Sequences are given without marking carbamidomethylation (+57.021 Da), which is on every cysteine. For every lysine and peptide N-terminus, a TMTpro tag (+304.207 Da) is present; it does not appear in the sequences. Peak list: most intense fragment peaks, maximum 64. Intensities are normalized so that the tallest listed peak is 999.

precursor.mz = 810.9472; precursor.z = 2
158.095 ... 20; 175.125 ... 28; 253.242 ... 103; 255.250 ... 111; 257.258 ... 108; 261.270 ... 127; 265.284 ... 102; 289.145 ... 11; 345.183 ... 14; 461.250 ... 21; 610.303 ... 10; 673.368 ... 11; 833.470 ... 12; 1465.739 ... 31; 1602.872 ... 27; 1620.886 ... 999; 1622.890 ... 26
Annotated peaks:
| m/z | ion |
|---|---|
| 158.095 | y1-NH3+ |
| 461.250 | y4+ |
| 833.470 | b5+ |
| 1620.886 | p+ |
Candidate: AESQLIVDNATR (toss-up, 60%)
Measured neutral mass: 1619.880 Da

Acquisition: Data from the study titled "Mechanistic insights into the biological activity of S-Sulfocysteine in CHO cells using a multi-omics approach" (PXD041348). The biological source of the sample is Cricetulus griseus. Sample details: run type: fraction series; strain: CHO-K1 GS; material: cells; extract: tryptic peptides, high pH reversed-phase fraction; fraction: fraction 1. Proteolytic enzyme: trypsin. Note that the instrument was timsTOF Pro.